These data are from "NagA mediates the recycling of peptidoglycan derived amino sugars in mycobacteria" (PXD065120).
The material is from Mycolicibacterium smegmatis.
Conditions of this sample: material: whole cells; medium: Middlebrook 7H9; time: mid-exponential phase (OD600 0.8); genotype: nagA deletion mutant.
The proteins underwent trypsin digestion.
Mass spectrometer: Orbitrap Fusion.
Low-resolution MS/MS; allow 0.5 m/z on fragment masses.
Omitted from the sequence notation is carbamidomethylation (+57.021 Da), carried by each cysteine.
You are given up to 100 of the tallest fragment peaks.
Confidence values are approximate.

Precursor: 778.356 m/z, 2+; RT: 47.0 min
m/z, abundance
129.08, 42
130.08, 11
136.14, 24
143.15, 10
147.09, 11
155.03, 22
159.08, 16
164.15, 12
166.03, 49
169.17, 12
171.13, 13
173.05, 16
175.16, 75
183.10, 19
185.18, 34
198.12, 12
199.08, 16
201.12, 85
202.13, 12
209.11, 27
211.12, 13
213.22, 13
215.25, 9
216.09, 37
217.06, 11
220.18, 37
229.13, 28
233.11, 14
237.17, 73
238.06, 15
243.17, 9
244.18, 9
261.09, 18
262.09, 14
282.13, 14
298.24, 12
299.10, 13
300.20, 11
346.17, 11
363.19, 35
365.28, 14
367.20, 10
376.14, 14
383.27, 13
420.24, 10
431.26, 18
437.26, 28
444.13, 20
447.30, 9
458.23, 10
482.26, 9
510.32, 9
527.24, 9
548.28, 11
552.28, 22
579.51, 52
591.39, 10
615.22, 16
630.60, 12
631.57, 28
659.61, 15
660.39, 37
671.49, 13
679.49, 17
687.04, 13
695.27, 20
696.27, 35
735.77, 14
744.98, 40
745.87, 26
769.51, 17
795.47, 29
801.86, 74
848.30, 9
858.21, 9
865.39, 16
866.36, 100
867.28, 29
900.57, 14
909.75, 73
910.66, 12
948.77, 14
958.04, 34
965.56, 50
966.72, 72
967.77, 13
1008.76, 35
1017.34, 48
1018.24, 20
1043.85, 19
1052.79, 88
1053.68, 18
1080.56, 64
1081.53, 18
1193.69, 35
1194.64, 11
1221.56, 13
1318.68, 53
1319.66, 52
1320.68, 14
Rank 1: TNM(ox)LDVANEDYVR (confidence 99%)
Modified residues: oxidation on M3; Monoisotopic mass: 1554.6984 Da; Bonds covered: 9 of 12; Protein match: Binding-protein-dependent transport systems inner membrane component (MSMEI_0625, I7G245)
Interpreted peaks: 136.14 -> imm(Y), 175.16 -> y1, 198.12 -> b2-H2O, 199.08 -> b2-NH3, 216.09 -> b2, 346.17 -> b3-NH3, 363.19 -> b3, 420.24 -> y3-NH3, 437.26 -> y3, 458.23 -> b4-H2O, 552.28 -> y4, 591.39 -> b5, 769.51 -> precursor-H2O++, 795.47 -> y6, 866.36 -> y7, 867.28 -> y7 isotope, 965.56 -> y8, 1080.56 -> y9, 1081.53 -> y9 isotope, 1193.69 -> y10, 1194.64 -> y10 isotope